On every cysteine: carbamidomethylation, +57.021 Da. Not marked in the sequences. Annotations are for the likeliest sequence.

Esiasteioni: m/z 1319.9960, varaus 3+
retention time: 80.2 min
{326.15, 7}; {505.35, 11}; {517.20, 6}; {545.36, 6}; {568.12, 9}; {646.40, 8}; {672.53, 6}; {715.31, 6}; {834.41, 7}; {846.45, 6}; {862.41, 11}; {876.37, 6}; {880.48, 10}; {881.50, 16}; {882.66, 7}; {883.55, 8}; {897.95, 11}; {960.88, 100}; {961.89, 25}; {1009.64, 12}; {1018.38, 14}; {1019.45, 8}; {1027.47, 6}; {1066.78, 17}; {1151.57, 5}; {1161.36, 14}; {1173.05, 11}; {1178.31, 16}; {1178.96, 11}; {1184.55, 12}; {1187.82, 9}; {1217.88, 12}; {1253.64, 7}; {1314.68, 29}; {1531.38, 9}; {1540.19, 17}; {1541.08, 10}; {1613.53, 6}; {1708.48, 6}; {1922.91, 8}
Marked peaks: 881.50 is y8; 1009.64 is y9; 505.35 is y9(2+); 1253.64 is y11; 960.88 is y17(2+); 1018.38 is y18(2+); 1161.36 is y21(2+); 1217.88 is y22(2+); 1540.19 is y28(2+); 1613.53 is y29(2+); 1184.55 is y32(3+); 545.36 is b4; 646.40 is b5; 880.48 is b7; 1922.91 is b17; 1178.31 is y32-H2O(3+); 715.31 is b6-H2O; 862.41 is b7-H2O; 882.66 is y8+i
Assignment: MYIHTSFPNNTFALGLDDPGTILWQ[+0.9840]DKPKQNPAAR
Assignment confidence: likely
Other possibilities: MYIHTSFPNNTFALGLDDPGTILWQDKPKQNPAAR as its M+1 isotope (long shot)

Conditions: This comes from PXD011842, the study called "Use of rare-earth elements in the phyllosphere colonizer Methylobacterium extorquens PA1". The specimen is from Methylorubrum extorquens PA1. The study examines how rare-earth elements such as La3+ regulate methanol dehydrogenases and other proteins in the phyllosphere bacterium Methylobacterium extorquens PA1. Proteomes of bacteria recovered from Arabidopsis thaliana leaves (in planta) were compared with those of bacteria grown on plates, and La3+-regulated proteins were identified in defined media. Sample conditions: strain: PA1; material: bacterial cells. For digestion, trypsin was used. Instrument: Orbitrap Fusion; fragmentation: HCD. MS2 resolution: low (0.5 m/z tolerance).